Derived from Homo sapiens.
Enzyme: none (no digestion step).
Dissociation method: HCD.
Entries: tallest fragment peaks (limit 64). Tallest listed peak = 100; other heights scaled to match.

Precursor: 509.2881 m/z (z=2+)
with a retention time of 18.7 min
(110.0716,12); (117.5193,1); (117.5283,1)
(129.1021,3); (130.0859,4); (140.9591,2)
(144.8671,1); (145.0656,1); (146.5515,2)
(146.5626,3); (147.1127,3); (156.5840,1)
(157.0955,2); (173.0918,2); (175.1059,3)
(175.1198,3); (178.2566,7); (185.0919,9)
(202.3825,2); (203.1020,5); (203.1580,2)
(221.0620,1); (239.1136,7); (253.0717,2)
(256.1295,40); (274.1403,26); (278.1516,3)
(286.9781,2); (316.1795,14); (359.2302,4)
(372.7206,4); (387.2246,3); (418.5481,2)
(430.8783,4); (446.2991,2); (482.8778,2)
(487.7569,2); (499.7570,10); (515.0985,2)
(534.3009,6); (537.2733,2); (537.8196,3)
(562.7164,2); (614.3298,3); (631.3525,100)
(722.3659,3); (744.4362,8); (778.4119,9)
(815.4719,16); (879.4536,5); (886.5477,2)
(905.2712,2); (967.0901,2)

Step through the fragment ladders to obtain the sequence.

Charge 2+ and m/z 509.2881 put the neutral mass of the precursor at 1016.562 Da.

Take water plus a proton (19.018) as the start and read the y series from the C-terminus:
y1 175.1198: +156.1020 = R
y ion 534.3009: +359.1811 = a gap (residues unknown)
y ion 631.3525: +97.0516 = P
y ion 744.4362: +113.0837 = L/I
y ion 815.4719: +71.0357 = A
The whole peptide (MH+) lies 202.10 above the last y ion, matching a gap that fits A + M, or C + V, or T + T (order open)

Reading the b ions from the N-terminus, with a proton (1.007) as the start:
b2 203.1020: +202.0947 = a gap that fits A + M, or C + V, or T + T (order open)
b3 274.1403: +71.0383 = A
b4 387.2246: +113.0843 = L/I

That gives [202.0947 Da]ALP[359.1811 Da]R; these steps do not settle the rest. L stands for leucine or isoleucine, which have the same mass.

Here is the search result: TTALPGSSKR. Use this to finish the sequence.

202.0947 Da is TT, whose residues add up to 202.095.
359.1811 Da is GSSK, whose residues add up to 359.180.
Its calculated mass is 1016.561 Da, and the precursor gives 1016.562.

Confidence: near certain, 99%
Fragment assignments: 173.0918 (internal TA); 175.1059 (a2); 175.1198 (y1); 185.0919 (b2-H2O); 203.1020 (b2); 256.1295 (b3-H2O); 274.1403 (b3); 316.1795 (y6++); 359.2302 (a4); 372.7206 (y7++); 387.2246 (b4); 534.3009 (y5); 614.3298 (y6-NH3); 631.3525 (y6); 744.4362 (y7); 815.4719 (y8)